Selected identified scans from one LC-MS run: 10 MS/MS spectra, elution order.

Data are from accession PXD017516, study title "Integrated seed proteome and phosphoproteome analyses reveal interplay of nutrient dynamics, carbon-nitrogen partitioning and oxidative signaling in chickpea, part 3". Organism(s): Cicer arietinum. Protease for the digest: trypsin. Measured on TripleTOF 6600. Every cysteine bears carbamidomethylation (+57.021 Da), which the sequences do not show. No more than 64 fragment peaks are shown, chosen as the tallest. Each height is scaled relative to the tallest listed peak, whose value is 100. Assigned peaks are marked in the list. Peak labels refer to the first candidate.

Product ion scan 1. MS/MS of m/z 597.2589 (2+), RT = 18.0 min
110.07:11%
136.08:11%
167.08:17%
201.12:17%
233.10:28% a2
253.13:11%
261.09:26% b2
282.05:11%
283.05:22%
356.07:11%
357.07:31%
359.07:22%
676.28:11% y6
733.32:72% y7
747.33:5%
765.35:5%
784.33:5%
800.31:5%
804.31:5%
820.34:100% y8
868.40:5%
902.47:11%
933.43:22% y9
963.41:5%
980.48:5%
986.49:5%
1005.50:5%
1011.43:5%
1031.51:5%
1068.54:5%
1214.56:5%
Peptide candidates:
* EMLSGGDEEAR (prob. 0.90)
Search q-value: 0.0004

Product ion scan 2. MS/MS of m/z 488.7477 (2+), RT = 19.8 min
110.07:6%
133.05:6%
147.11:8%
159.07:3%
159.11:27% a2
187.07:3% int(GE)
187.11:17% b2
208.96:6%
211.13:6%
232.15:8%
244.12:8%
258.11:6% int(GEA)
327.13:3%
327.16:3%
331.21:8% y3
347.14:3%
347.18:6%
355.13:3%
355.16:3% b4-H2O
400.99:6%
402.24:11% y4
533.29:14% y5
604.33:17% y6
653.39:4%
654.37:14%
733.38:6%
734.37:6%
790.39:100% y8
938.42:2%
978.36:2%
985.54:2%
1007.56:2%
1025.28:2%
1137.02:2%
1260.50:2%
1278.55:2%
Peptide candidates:
* SVGEAMAVGR (prob. 0.99)
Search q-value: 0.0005

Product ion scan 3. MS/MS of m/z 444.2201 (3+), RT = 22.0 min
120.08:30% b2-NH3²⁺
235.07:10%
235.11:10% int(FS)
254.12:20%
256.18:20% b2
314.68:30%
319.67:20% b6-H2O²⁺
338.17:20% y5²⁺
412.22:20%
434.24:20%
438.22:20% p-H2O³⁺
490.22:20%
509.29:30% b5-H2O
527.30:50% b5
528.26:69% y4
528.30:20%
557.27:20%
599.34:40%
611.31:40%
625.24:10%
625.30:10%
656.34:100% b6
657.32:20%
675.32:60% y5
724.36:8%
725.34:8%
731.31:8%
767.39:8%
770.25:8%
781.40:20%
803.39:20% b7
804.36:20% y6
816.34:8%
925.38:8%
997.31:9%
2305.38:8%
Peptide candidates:
* VRPSSEFSM[+15.9949]FK (prob. 0.90)
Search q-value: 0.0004

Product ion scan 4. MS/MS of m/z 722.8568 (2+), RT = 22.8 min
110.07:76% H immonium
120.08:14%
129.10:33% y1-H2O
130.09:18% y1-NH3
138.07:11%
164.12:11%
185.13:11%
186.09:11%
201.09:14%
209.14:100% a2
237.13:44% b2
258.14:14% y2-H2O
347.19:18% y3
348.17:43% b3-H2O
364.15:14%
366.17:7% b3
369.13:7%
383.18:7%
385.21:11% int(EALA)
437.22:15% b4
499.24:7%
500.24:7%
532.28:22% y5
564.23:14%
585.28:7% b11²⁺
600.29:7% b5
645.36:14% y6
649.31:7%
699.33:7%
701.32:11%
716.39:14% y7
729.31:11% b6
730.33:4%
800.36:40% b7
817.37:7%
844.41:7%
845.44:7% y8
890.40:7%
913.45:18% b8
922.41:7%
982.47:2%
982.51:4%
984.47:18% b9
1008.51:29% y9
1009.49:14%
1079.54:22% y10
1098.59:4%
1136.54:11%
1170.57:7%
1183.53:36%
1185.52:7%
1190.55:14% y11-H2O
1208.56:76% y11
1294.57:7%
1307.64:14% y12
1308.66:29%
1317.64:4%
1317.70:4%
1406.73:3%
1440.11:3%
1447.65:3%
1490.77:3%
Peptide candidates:
* HVEAYEALANAEK (prob. 0.99)
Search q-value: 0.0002

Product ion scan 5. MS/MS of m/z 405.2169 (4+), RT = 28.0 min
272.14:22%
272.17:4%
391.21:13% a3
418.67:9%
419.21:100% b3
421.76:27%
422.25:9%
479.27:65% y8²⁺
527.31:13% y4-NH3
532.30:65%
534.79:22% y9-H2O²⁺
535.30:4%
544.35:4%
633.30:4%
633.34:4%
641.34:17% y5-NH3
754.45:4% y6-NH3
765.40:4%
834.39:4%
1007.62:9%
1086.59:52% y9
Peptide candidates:
* RDFLEDALNVNRR (prob. 0.90)
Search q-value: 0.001

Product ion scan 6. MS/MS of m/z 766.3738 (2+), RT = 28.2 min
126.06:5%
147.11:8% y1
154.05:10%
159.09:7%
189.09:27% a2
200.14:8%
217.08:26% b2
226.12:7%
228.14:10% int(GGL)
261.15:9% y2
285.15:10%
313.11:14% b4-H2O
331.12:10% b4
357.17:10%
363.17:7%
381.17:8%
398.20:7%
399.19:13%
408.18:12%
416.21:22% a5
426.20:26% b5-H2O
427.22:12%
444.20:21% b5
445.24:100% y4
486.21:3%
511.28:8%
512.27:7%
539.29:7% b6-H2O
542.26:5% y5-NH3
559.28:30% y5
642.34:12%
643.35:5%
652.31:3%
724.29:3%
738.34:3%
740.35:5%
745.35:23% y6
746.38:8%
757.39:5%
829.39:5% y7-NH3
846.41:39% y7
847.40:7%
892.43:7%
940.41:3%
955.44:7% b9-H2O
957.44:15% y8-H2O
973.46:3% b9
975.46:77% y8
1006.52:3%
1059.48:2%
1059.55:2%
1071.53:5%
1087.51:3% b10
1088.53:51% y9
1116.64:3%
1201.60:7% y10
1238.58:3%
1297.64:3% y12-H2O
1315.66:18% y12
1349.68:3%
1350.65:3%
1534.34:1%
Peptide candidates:
* SEGGLIETWNPSNK (prob. 0.99)
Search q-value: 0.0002

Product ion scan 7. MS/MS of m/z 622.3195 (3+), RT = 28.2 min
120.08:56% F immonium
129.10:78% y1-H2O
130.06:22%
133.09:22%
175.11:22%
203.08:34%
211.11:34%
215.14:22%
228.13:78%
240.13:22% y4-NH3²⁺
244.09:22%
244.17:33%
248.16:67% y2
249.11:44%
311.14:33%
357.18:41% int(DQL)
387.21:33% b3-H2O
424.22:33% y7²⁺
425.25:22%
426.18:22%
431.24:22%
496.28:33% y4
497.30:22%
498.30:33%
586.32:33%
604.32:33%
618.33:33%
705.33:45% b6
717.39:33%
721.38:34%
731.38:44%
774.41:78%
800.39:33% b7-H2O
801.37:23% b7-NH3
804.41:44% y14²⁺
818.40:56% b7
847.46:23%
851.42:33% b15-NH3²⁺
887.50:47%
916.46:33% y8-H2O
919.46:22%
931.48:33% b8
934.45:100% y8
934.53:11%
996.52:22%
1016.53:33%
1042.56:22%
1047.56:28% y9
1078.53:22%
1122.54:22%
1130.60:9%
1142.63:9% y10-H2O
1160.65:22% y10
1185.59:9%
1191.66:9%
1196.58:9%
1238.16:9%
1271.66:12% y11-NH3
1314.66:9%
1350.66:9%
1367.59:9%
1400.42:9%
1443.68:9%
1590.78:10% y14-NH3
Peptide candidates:
* KEFGDQLISHVDTFTK (prob. 0.90)
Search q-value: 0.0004

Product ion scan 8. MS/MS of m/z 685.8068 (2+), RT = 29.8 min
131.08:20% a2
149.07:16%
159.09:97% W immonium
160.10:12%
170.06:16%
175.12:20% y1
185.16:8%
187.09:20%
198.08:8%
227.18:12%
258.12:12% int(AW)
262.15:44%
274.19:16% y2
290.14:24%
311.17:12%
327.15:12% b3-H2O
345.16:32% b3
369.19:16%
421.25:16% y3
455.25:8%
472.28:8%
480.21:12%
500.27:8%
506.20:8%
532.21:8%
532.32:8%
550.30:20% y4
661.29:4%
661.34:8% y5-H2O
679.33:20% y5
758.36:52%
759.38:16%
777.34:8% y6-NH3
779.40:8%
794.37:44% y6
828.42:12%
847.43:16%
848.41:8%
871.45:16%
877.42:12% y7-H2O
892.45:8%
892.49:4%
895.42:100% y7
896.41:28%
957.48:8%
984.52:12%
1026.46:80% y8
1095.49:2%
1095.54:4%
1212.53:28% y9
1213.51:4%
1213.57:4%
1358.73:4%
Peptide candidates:
* SAWMTDEEFVR (prob. 0.99)
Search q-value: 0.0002

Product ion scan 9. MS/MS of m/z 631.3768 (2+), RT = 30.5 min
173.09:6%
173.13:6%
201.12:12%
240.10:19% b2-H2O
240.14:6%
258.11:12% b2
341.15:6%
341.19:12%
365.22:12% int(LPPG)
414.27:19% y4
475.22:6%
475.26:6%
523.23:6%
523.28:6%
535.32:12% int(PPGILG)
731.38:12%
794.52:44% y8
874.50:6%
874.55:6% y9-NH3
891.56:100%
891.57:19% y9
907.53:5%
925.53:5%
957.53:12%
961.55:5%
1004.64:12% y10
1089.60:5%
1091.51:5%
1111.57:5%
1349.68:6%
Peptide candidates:
* EQLPPGILGPIK (prob. 0.90)
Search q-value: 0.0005

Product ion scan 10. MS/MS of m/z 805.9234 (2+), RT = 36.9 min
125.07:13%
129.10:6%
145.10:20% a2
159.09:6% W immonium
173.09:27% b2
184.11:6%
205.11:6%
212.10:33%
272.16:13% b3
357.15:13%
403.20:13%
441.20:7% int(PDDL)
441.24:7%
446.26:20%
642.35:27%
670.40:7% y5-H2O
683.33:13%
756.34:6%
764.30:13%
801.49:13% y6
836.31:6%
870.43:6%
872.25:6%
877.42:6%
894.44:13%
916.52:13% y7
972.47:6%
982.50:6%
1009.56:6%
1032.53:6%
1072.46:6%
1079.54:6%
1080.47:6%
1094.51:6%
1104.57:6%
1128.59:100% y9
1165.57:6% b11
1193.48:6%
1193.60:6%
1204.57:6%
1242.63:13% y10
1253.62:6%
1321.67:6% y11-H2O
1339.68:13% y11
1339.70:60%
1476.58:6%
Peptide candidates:
* TAVPNPDDLELWIK (prob. 0.99)
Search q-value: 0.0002